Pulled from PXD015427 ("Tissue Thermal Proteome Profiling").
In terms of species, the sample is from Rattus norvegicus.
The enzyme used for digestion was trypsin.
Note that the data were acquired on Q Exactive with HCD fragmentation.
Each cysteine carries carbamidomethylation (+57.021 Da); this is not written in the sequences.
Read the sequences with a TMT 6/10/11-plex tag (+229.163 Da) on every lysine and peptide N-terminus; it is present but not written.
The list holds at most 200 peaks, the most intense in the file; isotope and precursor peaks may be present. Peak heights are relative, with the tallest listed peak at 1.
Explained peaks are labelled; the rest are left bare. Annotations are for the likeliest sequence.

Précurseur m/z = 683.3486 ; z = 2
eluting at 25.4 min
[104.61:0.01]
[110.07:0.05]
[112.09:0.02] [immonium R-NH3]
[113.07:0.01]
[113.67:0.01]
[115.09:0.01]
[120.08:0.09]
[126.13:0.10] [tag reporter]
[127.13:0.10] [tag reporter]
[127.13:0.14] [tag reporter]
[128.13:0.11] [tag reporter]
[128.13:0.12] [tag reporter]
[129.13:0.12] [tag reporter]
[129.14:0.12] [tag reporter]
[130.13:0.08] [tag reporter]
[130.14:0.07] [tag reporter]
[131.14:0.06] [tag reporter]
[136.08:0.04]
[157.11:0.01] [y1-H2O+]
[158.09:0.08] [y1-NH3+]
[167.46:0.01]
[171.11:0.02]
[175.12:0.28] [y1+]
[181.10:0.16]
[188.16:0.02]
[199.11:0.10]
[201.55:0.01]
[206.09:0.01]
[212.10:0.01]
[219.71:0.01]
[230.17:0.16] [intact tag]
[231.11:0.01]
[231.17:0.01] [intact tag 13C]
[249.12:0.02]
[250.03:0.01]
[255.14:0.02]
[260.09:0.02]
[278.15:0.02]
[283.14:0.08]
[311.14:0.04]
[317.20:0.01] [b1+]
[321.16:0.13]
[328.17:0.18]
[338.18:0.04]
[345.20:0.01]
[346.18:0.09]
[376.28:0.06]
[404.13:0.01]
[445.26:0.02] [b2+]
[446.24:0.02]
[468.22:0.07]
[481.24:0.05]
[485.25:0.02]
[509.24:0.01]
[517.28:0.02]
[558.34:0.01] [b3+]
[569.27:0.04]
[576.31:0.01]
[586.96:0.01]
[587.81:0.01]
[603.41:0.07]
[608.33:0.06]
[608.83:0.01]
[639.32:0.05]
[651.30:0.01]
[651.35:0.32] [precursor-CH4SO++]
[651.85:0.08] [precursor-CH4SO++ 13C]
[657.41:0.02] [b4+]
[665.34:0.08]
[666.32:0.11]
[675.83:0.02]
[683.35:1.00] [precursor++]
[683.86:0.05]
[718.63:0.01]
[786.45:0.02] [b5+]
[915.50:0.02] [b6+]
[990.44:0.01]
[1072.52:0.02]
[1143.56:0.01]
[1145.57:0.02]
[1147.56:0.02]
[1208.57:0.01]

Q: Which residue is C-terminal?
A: It is arginine (R).

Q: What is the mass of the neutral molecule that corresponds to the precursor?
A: In daltons, 1364.683, from (m/z − 1.00728) × 2.

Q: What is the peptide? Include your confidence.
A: SQLVEEM[Oxidation]ER
Certainty: very strong, 99%

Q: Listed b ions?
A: b1, b2, b3, b4, b5 and b6.

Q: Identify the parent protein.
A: ATPase family, AAA domain containing 2B (Atad2b, A0A096MJU1), residues 1436 to 1444.

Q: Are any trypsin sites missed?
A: No missed sites.